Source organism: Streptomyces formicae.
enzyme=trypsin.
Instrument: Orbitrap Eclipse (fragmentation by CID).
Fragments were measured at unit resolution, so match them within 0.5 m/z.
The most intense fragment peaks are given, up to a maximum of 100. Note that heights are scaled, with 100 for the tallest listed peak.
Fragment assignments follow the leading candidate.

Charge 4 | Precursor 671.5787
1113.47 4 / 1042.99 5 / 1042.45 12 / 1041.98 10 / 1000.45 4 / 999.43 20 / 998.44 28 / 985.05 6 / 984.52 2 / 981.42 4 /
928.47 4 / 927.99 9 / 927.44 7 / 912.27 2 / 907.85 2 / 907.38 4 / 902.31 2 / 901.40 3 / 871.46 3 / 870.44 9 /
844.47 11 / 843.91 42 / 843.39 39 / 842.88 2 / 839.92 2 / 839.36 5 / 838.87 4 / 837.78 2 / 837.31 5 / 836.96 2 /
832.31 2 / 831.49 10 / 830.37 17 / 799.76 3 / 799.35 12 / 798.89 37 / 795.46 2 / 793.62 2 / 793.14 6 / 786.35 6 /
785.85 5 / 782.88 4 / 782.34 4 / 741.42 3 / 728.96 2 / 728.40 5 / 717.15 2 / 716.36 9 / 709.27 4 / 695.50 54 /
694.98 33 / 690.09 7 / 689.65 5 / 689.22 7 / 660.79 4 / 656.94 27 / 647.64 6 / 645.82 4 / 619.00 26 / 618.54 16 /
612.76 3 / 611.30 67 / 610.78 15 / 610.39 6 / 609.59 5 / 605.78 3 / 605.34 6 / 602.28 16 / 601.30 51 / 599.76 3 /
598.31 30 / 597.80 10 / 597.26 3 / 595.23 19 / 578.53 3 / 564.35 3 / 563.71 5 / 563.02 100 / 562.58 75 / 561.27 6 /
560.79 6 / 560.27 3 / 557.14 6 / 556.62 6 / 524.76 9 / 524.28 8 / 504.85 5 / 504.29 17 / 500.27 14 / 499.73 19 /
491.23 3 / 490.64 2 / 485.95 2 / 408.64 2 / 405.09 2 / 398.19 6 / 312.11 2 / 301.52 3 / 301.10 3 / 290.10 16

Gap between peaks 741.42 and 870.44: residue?
Spacing 129.02 -> glutamate (E), residue mass 129.04.

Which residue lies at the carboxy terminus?
Arginine, R.

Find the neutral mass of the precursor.
2682.286 Da. Working: subtract the proton mass 1.00728 from the m/z, then multiply by 4.

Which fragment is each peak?
* 290.10 = y2
* 405.09 = y3
* 504.29 = y4
* 601.30 = y5
* 716.36 = y6
* 830.37 = y7
* 901.40 = y8
* 998.44 = y9
* 499.73 = y9^2
* 1113.47 = y10
* 782.34 = y14^2
* 838.87 = y15^2
* 741.42 = b4
* 870.44 = b5
* 728.40 = b10^2
* 843.91 = b12^2
* 563.02 = b12^3
* 595.23 = b13^3
* 927.44 = b14^2
* 619.00 = b14^3
* 656.94 = b15^3
* 1042.45 = b16^2
* 694.98 = b16^3
* 798.89 = b19^3
* 981.42 = y9-17
* 602.28 = y5 M+1
* 831.49 = y7 M+1
* 871.46 = b5 M+1
* 902.31 = y8 M+1
* 999.43 = y9 M+1

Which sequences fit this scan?
[+304.2071]-ATTYEHLVVHDDPANDPVDDR
Confidence: firm, 99%

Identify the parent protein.
Cyclic dehypoxanthine futalosine synthase (mqnC, A0A291QE57), residues 354 to 374.

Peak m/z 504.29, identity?
mz=504.29; ion=y4; description=the last 4 residues (VDDR), charge 1+

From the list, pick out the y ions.
y2, y3, y4, y5, y6, y7, y8, y9, y10, y14 and y15.

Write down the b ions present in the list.
b4, b5, b10, b12, b13, b14, b15, b16 and b19.